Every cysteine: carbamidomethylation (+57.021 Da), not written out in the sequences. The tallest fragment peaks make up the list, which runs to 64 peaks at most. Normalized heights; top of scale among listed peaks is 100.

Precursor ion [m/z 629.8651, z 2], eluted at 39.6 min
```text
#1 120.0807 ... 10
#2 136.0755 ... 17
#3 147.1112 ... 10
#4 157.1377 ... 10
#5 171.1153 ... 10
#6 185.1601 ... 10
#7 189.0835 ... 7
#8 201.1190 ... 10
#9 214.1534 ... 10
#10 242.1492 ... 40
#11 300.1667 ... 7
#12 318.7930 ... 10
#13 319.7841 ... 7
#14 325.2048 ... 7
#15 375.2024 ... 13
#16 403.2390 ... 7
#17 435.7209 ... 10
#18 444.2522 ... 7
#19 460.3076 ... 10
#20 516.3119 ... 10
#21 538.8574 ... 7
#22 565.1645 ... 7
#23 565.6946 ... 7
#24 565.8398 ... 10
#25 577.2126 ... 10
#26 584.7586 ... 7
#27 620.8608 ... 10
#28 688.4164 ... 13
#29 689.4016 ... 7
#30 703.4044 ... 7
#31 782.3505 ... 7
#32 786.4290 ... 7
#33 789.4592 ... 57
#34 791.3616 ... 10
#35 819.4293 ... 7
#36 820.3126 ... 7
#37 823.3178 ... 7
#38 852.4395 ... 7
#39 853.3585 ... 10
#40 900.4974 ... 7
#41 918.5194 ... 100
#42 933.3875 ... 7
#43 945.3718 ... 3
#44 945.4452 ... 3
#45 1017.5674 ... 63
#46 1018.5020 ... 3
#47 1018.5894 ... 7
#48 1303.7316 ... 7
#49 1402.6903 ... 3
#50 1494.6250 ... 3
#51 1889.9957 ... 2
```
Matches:
- AGIVETLDTLVK (near certain)
Error: -1.9 ppm | Explained intensity: 53% | Backbone bonds with an ion: 7 of 11 | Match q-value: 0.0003 | Protein: protein disulfide-isomerase (CEY00_Acc07797, A0A2R6RD60) | Residues the ladder does not order: A1-G2, L7-D8, T9-V11
Marked peaks: 918.5194 (y8), 1017.5674 (y9), 789.4592 (y7), 242.1492 (b3), 688.4164 (y6), 147.1112 (y1), 214.1534 (a3), 460.3076 (y4), 565.8398 (y10^2+), 620.8608 (p-H2O^2+), 900.4974 (y8-H2O)

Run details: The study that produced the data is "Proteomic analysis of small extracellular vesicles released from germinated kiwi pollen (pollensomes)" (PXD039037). The sample was prepared from Actinidia chinensis. Experimental condition: material: extracellular vesicles from pollen; treatment: germinated pollen; medium: germination medium (10% sucrose, boric acid, calcium nitrate). Proteolytic enzyme: trypsin. Source instrument: TripleTOF 6600.